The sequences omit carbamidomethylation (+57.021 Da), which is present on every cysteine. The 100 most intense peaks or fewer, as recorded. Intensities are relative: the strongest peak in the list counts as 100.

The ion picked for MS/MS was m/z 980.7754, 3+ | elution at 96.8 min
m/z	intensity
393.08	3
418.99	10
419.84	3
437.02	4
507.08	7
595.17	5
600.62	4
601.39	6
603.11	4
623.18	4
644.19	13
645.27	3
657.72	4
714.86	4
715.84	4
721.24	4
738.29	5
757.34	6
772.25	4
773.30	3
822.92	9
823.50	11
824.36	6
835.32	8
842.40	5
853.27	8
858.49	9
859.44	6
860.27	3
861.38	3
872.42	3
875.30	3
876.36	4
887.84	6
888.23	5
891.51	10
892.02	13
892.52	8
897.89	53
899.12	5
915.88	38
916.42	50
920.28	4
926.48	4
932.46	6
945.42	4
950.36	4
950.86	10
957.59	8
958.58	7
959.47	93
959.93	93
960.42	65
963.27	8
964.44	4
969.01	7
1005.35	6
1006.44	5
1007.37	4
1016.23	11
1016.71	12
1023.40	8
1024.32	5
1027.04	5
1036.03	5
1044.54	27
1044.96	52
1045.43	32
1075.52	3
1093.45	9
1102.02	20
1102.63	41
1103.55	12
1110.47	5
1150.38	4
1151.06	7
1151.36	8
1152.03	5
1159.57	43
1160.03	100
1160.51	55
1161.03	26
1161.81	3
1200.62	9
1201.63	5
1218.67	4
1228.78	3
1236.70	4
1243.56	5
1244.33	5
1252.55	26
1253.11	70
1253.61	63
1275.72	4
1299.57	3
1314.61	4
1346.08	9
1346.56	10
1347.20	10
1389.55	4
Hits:
1. YSWWDDGLSGETDDIGSVVTLHNSMR - 99%
Modified residues: none
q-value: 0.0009
Precursor neutral mass: 2939.304 Da
Cleavage: one end was not made by the enzyme
Residues the ladder does not order: Y1-S2, G10-E11, T12-D13, D14-I15, G16-V18, H22-N23, S24-R26
Peak annotations: 393.08 -> y3, 623.18 -> b4, 644.19 -> y5, 645.27 -> y5 isotope, 714.86 -> y13^2+, 738.29 -> b5, 757.34 -> y6, 822.92 -> y15^2+, 835.32 -> b6-H2O, 853.27 -> b6, 858.49 -> y7, 859.44 -> y7 isotope, 897.89 -> y24^3+, 916.42 -> y17^2+, 957.59 -> y8, 959.47 -> y18^2+, 1016.23 -> y19^2+, 1023.40 -> b8, 1024.32 -> b8 isotope, 1044.96 -> y20^2+, 1102.02 -> y21^2+, 1110.47 -> b9, 1159.57 -> y22^2+, 1200.62 -> y11, 1201.63 -> y11 isotope, 1252.55 -> y23^2+, 1346.08 -> y24^2+

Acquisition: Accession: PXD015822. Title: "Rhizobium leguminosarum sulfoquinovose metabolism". The specimen is from Rhizobium cf. leguminosarum. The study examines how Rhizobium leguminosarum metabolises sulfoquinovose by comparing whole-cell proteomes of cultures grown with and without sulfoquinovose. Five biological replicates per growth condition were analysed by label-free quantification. Sample details: material: whole cell lysate; treatment: sulfoquinovose. Enzyme used for proteolysis: trypsin. Acquired on LTQ Orbitrap Elite with CID. Fragment tolerance: 0.5 m/z.